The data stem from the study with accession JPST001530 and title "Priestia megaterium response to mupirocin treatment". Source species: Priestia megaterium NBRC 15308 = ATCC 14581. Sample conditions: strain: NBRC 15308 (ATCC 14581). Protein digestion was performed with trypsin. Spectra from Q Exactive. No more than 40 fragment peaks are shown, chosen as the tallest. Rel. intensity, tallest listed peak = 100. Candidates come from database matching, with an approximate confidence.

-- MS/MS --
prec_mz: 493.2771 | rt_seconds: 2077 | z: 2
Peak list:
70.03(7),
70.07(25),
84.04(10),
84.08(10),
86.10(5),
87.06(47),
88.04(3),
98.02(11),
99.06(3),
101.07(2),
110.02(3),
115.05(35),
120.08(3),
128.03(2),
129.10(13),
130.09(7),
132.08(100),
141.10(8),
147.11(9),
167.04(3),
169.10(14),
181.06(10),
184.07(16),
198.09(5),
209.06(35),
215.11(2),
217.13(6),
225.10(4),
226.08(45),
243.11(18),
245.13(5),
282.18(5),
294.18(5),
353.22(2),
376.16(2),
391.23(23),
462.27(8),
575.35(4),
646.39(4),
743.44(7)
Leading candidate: NQPAIAPFK
Confidence: very high
Mods: none; Molecular formula: C46H72N12O12; Monoisotopic mass: 984.5393 Da; Protein match: DNA-directed RNA polymerase subunit beta' (rpoC, A0A0B6AHY8); Organism: Priestia megaterium; Precursor neutral mass: 984.540 Da
Marked peaks: 70.07 is Imm-P, 84.04 is Imm-Q-NH3, 84.08 is Imm-K-NH3, 86.10 is Imm-L/I, 87.06 is a1, 101.07 is Imm-Q, 120.08 is Imm-F, 129.10 is y1-H2O, 130.09 is y1-NH3, 141.10 is int(PA-CO), 147.11 is y1, 169.10 is int(PA), 215.11 is a2, 217.13 is int(PF-CO), 225.10 is b2-H2O, 226.08 is b2-NH3, 243.11 is b2, 245.13 is int(PF), 282.18 is int(PAI), 294.18 is y2, 353.22 is int(PAIA), 391.23 is y3, 462.27 is y4, 575.35 is y5, 646.39 is y6, 743.44 is y7